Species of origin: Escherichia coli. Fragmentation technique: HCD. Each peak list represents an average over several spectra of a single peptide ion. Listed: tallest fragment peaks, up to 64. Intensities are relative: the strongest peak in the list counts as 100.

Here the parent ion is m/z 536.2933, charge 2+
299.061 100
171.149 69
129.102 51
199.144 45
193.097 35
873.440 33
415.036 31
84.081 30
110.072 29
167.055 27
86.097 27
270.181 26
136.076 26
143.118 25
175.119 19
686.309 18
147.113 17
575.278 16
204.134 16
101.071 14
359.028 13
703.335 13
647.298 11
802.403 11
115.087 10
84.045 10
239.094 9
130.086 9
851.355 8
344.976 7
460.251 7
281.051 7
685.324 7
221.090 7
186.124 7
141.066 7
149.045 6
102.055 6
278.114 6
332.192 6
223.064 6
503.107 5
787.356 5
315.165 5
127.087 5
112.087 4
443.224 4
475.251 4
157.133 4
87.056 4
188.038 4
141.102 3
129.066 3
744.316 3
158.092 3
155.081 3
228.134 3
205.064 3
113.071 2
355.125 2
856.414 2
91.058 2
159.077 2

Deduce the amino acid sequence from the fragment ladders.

Precursor (2+) at m/z 536.2933: neutral mass 1070.572 Da.

With water plus a proton (19.018) as the starting point, the y ladder from the C-terminus reads:
y1 147.113: +128.095 = K
y2 204.134: +57.021 = G
y3 332.192: +128.058 = Q
y4 460.251: +128.059 = Q
y5 575.278: +115.027 = maybe D
y6 703.335: +128.057 = Q
y7 802.403: +99.068 = V
y8 873.440: +71.037 = A
Intact peptide (MH+) less the final y ion: 198.14 = maybe V + V

Series: b; read from: N-terminus; start: a proton (1.007):
b2 199.144: +198.137 = maybe V + V
b3 270.181: +71.037 = A

From these steps alone: <198.137>AVQ<115.027>QQGK.

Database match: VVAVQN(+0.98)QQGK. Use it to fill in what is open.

198.137: VV, 198.137 by calculation
115.027: N(+0.98), 115.027 by calculation
Whole peptide: calculated 1070.572 Da, measured 1070.572.

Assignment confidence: 99%
What each peak is: y1 (147.113) | y2 (204.134) | y3 (332.192) | y4 (460.251) | y5 (575.278) | y6 (703.335) | y7 (802.403) | y8 (873.440) | b2 (199.144) | b3 (270.181) | y1-H2O (129.102) | y1-NH3 (130.086) | y2-H2O (186.124) | y3-NH3 (315.165) | y4-NH3 (443.224) | y6-NH3 (686.309) | y8-NH3 (856.414) | a2 (171.149) | immonium Q-NH3 (84.045) | immonium K-NH3 (84.081) | immonium Q (101.071)